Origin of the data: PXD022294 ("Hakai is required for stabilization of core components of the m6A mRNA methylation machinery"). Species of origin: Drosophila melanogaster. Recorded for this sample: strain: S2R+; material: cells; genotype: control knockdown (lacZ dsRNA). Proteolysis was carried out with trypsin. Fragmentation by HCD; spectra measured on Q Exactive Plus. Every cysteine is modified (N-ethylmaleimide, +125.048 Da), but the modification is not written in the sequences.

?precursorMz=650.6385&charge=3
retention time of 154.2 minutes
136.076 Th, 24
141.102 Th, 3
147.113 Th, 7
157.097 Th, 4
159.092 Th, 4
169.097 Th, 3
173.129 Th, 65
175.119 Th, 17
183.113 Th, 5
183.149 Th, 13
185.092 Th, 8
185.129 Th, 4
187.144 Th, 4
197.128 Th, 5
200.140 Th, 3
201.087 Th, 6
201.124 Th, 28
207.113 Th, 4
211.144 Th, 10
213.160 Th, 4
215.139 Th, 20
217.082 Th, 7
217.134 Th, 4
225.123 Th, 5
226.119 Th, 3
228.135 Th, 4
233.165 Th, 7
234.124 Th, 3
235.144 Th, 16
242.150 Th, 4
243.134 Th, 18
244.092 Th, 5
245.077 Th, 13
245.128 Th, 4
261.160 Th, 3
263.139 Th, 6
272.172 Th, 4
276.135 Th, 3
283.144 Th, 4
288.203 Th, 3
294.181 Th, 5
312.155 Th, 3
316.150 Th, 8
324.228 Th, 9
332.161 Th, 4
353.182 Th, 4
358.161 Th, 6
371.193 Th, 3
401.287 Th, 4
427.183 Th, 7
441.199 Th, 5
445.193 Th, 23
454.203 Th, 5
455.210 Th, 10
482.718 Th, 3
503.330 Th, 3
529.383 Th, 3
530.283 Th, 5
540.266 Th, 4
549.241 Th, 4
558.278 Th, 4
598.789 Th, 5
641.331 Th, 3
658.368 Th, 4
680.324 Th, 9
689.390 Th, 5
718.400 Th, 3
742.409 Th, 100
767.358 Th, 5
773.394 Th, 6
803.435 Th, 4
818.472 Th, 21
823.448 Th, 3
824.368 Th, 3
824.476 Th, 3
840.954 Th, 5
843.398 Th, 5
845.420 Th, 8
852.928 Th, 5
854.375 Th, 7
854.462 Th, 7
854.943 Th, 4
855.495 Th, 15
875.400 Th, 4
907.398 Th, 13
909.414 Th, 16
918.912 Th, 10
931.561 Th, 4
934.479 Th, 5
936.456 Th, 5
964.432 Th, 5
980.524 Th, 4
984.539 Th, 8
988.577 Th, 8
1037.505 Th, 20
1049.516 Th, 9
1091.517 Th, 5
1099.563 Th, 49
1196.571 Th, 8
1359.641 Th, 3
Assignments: 175.119 [y1] | 503.330 [y4] | 689.390 [y6] | 803.435 [y7] | 934.479 [y8] | 1049.516 [y9] | 1196.571 [y10] | 598.789 [y10²⁺] | 1359.641 [y11] | 680.324 [y11²⁺] | 875.400 [y14²⁺] | 918.912 [y15²⁺] | 201.124 [b2] | 200.140 [y3-NH3²⁺] | 183.113 [b2-H2O] | 312.155 [b3-H2O] | 427.183 [b4-NH3] | 173.129 [a2] | 316.150 [int DSL] | 136.076 [imm Y]
Matches:
- ISENFYFDMNADSLKR - 99%
Error: -2.7 ppm
Intensity explained: 25%
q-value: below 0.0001
Source protein: LD20667p (Zir, Q9VPI9)
Protein positions: 300-315
Precursor neutral mass: 1948.894 Da
Residues the ladder does not order: E3-F5, A11-D12, S13-K15